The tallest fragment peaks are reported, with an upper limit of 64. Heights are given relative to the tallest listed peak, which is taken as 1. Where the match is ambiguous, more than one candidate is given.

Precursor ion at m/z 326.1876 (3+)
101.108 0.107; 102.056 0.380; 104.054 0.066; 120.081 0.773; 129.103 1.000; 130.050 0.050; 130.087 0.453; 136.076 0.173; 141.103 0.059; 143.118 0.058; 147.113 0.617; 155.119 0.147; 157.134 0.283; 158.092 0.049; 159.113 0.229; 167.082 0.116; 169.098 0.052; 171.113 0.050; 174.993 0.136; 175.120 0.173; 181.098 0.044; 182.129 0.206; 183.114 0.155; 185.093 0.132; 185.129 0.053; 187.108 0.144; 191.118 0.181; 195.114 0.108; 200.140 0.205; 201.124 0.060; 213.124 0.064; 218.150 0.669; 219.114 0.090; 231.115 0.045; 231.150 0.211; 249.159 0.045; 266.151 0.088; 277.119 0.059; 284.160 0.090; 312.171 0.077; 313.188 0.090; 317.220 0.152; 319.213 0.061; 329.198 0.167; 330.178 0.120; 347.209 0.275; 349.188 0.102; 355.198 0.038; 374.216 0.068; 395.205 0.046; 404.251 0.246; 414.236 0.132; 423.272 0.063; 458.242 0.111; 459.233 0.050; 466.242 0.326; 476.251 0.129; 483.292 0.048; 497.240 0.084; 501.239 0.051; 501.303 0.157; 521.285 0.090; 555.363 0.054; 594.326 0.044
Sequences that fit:
  KAFEPSVAK | 99%
Modified residues: none
Chemical formula: C45H73N11O13
Calculated mass: 975.5389 Da
Precursor error: +2.1 ppm
Intensity explained: 71%
Bond coverage: 7 of 8
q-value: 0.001
Neutral mass: 975.541 Da
Order taken from the database: K1-A2
Peak labels: 129.10 (y1-H2O) | 120.08 (imm. F) | 218.15 (y2) | 147.11 (y1) | 130.09 (y1-NH3) | 102.06 (imm. E) | 347.21 (b3) | 404.25 (y4) | 159.11 (y3^2+) | 182.13 (b2-H2O) | 200.14 (b2) | 191.12 (AF-CO internal) | 329.20 (b3-H2O) | 501.30 (y5) | 183.11 (b2-NH3) | 317.22 (y3) | 187.11 (SV internal) | 185.09 (PS internal) | 476.25 (b4) | 330.18 (b3-NH3) | 167.08 (PS-H2O internal) | 458.24 (b4-H2O) | 101.11 (a1) | 284.16 (PSV internal) | 219.11 (AF internal) | 266.15 (PSV-H2O internal) | 319.21 (a3) | 201.12 (y2-NH3) | 277.12 (FE internal) | 143.12 (VA-CO internal) | 169.10 (SV-H2O internal) | 171.11 (VA internal) | 483.29 (y5-H2O) | 355.20 (PSVA internal)

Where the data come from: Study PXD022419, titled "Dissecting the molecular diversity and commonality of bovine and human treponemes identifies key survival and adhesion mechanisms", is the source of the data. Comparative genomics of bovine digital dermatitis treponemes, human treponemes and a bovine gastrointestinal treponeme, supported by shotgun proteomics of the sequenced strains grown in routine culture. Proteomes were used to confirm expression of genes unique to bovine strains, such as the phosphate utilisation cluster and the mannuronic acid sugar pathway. Sample conditions: organism: Treponema sp. T19; material: cell pellet. Digestion: trypsin. Data were collected on Q Exactive.